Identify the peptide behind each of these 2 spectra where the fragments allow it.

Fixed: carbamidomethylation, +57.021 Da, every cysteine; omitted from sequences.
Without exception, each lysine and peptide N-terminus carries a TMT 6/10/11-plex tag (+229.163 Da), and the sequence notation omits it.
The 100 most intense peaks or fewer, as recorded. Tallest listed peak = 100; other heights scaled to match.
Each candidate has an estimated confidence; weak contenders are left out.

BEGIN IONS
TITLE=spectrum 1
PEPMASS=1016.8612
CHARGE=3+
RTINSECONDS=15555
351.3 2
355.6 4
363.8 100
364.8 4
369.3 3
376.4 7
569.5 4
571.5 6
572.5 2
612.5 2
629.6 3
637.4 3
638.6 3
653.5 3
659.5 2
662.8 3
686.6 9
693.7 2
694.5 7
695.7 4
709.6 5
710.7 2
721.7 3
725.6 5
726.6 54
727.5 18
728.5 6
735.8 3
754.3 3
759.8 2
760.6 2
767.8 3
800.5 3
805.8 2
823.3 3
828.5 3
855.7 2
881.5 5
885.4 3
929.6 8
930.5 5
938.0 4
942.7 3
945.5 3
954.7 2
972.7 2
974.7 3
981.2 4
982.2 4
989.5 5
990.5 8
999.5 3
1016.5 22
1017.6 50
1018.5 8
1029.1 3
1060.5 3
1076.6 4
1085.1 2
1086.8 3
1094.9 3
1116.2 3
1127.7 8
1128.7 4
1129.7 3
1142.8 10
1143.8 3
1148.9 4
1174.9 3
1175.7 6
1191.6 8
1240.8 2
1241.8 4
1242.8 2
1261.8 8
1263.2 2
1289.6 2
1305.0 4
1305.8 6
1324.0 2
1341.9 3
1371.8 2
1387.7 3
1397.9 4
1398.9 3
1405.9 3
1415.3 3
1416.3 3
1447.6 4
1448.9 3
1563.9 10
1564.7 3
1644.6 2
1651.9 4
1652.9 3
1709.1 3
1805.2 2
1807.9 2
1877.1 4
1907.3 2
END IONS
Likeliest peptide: FM(ox)EYEMDLTFVGVVGMLDPPRK 0.60 or FMEYEM(ox)DLTFVGVVGMLDPPRK 0.35
Taxon: Mus musculus | Neutral mass: 3047.562 Da
Peak annotations (best match):
376.4 → y1
629.6 → y3
726.6 → y4
363.8 → y4^2+
954.7 → y6
1142.8 → y8
1241.8 → y9
1397.9 → y11
653.5 → b3
945.5 → b5
1076.6 → b6
1191.6 → b7
1405.9 → b9
1651.9 → b11
1807.9 → b13
709.6 → y4-NH3
710.7 → y4-NH3 M+1
727.5 → y4 M+1
1143.8 → y8 M+1
1242.8 → y9 M+1
1398.9 → y11 M+1
1652.9 → b11 M+1

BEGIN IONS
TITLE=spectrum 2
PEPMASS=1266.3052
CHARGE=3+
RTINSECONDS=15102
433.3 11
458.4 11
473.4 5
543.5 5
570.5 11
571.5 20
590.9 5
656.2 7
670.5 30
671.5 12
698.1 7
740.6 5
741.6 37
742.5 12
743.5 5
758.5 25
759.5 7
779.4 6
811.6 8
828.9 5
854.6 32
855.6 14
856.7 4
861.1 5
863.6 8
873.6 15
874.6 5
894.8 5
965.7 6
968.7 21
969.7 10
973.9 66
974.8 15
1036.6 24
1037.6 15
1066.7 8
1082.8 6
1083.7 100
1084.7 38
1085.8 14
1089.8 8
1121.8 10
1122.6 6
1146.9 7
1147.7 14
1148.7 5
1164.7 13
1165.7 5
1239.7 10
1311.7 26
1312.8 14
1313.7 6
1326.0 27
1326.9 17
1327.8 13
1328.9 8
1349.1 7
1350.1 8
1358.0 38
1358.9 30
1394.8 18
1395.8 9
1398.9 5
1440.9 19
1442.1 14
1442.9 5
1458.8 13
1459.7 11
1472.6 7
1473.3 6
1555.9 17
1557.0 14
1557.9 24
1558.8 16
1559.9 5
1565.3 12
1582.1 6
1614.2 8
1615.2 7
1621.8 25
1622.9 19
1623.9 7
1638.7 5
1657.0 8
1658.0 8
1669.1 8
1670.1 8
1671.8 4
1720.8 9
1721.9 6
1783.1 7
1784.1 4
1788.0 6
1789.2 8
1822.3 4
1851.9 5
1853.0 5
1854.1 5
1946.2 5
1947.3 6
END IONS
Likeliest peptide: VEIVAINDPFIDLNYMVYM(ox)FQYDSTHGK 0.98
Calculated monoisotopic mass: 3795.8934 Da | Precursor error: +0.1 ppm | Matched intensity: 68% | Cleavages seen: 23 of 27 | Neutral mass: 3795.894 Da
Peak annotations:
433.3 → y2
570.5 → y3
671.5 → y4
758.5 → y5
873.6 → y6
1036.6 → y7
1164.7 → y8
1311.7 → y9
1458.8 → y10
1621.8 → y11
811.6 → y11^2+
1720.8 → y12
861.1 → y12^2+
1851.9 → y13
1121.8 → y16^2+
1358.0 → y20^2+
458.4 → b2
571.5 → b3
670.5 → b4
741.6 → b5
854.6 → b6
968.7 → b7
1083.7 → b8
1440.9 → b11
1555.9 → b12
1669.1 → b13
1783.1 → b14
1946.2 → b15
973.9 → b15^2+
740.6 → y5-H2O
1147.7 → y8-NH3
1066.7 → b8-NH3
543.5 → a3
1614.2 → b25^2+ or y25^2+
742.5 → b5 M+1
759.5 → y5 M+1
855.6 → b6 M+1
874.6 → y6 M+1
969.7 → b7 M+1
1037.6 → y7 M+1
1084.7 → b8 M+1
1148.7 → y8-NH3 M+1
1165.7 → y8 M+1
1312.8 → y9 M+1
1442.1 → b11 M+1
1459.7 → y10 M+1
1557.0 → b12 M+1
1622.9 → y11 M+1
1670.1 → b13 M+1
1721.9 → y12 M+1
1784.1 → b14 M+1
1853.0 → y13 M+1
1947.3 → b15 M+1

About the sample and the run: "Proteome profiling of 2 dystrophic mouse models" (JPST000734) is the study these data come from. Organism(s): Mus musculus. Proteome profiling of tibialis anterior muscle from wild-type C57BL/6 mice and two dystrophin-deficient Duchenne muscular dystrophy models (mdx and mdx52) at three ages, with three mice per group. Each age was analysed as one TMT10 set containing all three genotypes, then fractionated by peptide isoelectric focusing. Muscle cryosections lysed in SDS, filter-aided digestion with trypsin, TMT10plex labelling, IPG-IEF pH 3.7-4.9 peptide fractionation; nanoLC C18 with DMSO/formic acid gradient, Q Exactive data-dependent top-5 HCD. Recorded for this sample: strain: C57BL/6 background; material: tibialis anterior muscle; health: mixed: healthy and Duchenne muscular dystrophy models; time: 80 weeks of age; multiplexed genotypes: wild type, mdx, mdx52 (3 mice each). The digest was prepared with trypsin. Spectra were recorded on Q Exactive using CID fragmentation. Fragments were measured at unit resolution, so match them within 0.5 m/z.